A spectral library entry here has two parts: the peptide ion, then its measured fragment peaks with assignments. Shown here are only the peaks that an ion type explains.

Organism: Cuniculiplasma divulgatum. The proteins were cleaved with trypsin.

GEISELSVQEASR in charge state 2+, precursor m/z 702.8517
387.186 24 b4
462.231 28 y4
498.224 19 b5-H2O
516.231 29 b5
590.289 59 y5
689.357 40 y6
776.390 186 y7
797.413 16 b8-H2O
889.476 131 y8
1105.556 173 y10
1143.562 18 b11
1218.632 18 y11
1404.698 999 prec
Probability: 99%